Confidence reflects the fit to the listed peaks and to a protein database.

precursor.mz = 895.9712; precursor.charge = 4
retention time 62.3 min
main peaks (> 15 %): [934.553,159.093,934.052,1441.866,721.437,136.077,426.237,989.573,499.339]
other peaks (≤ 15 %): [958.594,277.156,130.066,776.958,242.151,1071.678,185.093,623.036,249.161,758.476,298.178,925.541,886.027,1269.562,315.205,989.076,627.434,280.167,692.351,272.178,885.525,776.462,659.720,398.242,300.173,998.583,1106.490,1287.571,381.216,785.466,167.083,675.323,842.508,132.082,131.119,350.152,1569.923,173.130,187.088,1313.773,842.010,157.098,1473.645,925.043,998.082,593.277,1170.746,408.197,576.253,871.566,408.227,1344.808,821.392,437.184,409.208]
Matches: {"IYMANVEN[+0.9840]TSYWLQPSLQPSSVISIMKPVRK": "probable, 90%"}
Modifications: deamidation on N8 | Explained intensity: 91% | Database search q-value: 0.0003 | Precursor neutral mass: 3579.856 Da
What each peak is: [(136.077, "Y immonium"), (157.098, "int PS-CO"), (159.093, "W immonium"), (167.083, "int PS-H2O"), (185.093, "int PS"), (242.151, "int LQ"), (249.161, "a(2)+"), (272.178, "int WL-CO"), (277.156, "b(2)+"), (280.167, "int PSL-H2O"), (298.178, "int PSL"), (300.173, "int WL"), (350.152, "int YW"), (408.197, "b(3)+"), (426.237, "int LQPS"), (437.184, "int SYW"), (499.339, "y(4)+"), (576.253, "b(5)-NH3+"), (593.277, "b(5)+"), (623.036, "y(17)+++"), (627.434, "y(5)+"), (675.323, "b(6)-NH3+"), (692.351, "b(6)+"), (721.437, "y(13)++"), (758.476, "y(6)+"), (776.462, "y(14)-H2O++"), (776.958, "y(14)-NH3++"), (785.466, "y(14)++"), (821.392, "b(7)+"), (842.010, "y(15)++"), (842.508, "y(15)++ isotope"), (871.566, "y(7)+"), (885.525, "y(16)++"), (886.027, "y(16)++ isotope"), (925.043, "y(17)-H2O++"), (925.541, "y(17)-NH3++"), (934.052, "y(17)++"), (934.553, "y(17)++ isotope"), (958.594, "y(8)+"), (989.076, "y(18)-H2O++"), (989.573, "y(18)-NH3++"), (998.082, "y(18)++"), (998.583, "y(18)++ isotope"), (1071.678, "y(9)+"), (1106.490, "b(10)-H2O+"), (1170.746, "y(10)+"), (1269.562, "b(11)-H2O+"), (1287.571, "b(11)+"), (1344.808, "y(12)+"), (1441.866, "y(13)+"), (1473.645, "b(12)+"), (1569.923, "y(14)+")]

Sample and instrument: Digestion protease: trypsin. Instrument: Orbitrap Exploris 480; fragmentation: HCD.